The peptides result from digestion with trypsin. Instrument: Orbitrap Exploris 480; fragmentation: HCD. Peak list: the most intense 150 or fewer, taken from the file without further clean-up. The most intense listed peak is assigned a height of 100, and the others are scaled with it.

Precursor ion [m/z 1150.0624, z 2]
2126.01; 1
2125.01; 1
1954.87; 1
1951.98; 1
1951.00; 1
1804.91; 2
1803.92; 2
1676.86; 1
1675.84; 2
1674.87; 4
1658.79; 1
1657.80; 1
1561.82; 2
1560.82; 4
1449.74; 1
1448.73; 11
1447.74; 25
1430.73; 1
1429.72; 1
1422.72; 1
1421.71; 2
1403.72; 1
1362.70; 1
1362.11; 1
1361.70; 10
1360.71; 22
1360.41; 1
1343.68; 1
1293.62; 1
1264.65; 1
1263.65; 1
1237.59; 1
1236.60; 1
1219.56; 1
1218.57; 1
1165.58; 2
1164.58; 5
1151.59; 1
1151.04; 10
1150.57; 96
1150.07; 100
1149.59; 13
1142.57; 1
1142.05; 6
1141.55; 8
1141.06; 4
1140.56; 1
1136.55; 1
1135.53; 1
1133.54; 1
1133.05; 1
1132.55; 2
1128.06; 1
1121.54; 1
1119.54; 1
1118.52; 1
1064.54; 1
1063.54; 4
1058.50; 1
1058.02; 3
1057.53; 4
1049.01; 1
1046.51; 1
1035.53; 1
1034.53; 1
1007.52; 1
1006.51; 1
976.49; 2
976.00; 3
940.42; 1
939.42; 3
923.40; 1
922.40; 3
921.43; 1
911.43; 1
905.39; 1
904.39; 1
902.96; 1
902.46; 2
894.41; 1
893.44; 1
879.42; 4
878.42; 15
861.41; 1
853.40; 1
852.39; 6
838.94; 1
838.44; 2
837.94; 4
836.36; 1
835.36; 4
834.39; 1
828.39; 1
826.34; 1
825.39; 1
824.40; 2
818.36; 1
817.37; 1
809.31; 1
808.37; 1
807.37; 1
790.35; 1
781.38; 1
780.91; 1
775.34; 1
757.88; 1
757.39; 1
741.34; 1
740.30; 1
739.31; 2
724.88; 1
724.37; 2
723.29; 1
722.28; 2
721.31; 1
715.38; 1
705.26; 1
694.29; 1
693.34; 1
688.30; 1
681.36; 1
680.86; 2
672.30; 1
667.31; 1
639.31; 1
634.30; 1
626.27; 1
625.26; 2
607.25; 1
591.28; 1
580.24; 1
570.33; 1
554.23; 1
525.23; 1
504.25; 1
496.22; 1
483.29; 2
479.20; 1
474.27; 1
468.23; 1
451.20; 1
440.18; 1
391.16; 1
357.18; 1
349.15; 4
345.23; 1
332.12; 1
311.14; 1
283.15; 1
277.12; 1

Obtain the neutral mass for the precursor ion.
Evaluating 2 × (m/z − 1.00728) gives 2298.110 Da.

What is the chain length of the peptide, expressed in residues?
The peptide has 20 residues.

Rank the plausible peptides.
GQYFENISPVTGKPFC[Carbamidomethyl]EVAR
ID confidence: 99%

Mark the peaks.
1150.07 precursor^2, 1150.57 precursor^2 isotope, 1447.74 y13, 1360.71 y12, 878.42 y7, 1448.73 y13 isotope, 1361.70 y12 isotope, 1141.55 precursor-NH3^2, 1142.05 precursor-NH3^2 isotope, 852.39 b7, 1164.58 y10, 1063.54 y9, 879.42 y7 isotope, 835.36 b7-NH3, 1141.06 precursor-H2O^2, 1674.87 y15, 837.94 y15^2, 349.15 b3, 1560.82 y14, 1057.53 y18^2, 939.42 b8, 976.00 y17^2, 1058.02 y18^2 isotope, 922.40 b8-NH3, 1803.92 y16, 1561.82 y14 isotope, 722.28 b6-NH3, 1165.58 y10 isotope, 739.31 b6, 724.37 y13^2, 483.29 PVTGK internal, 902.46 y16^2, 625.26 b5, 824.40 a7, 680.86 y12^2, 1421.71 b13, 838.44 y15^2 isotope, 345.23 y3, 1006.51 y8, 1135.53 b10, 1064.54 y9 isotope, 853.40 b7 isotope, 496.22 b4, 836.36 b7-NH3 isotope, 468.23 a4, 1449.74 y13 2nd isotope, 1951.00 y17, 1362.70 y12 2nd isotope, 2125.01 b19, 940.42 b8 isotope, 634.30 y5, 1430.73 y13-NH3, 391.16 FEN internal, 923.40 b8-NH3 isotope, 902.96 y16^2 isotope, 440.18 YFE internal, 724.88 y13^2 isotope, 554.23 YFEN internal, 1422.72 b13 isotope, 1236.60 b11, 781.38 y6, 681.36 y12^2 isotope, 2126.01 b19 isotope, 780.91 y14^2, 1263.65 y11, 1343.68 y12-NH3, 1219.56 b11-NH3, 1429.72 y13-H2O, 311.14 YF internal, 607.25 b5-H2O, 838.94 y15^2 2nd isotope, 834.39 b7-H2O, 1118.52 b10-NH3, 283.15 YF-CO internal, 474.27 y4, 1218.57 b11-H2O, 479.20 b4-NH3, 626.27 b5 isotope, 332.12 b3-NH3, 1121.54 y19^2, 861.41 y7-NH3, 1007.52 y8 isotope, 277.12 FE internal, 893.44 y16-H2O^2, 1264.65 y11 isotope, 1403.72 b13-H2O, 1046.51 y9-NH3, 1293.62 b12, 1049.01 y18-NH3^2, 723.29 b6-NH3 isotope, 357.18 ENI internal

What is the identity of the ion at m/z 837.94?
m/z 837.94 represents y15^2, namely the last 15 residues (NISPVTGKPFCEVAR), charge 2+.

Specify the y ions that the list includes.
y3, y4, y5, y6, y7, y8, y9, y10, y11, y12, y13, y14, y15, y16, y17, y18 and y19.

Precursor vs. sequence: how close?
Against the calculated m/z of 1150.0624, the error is 0.0 ppm.

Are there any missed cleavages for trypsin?
Zero missed sites.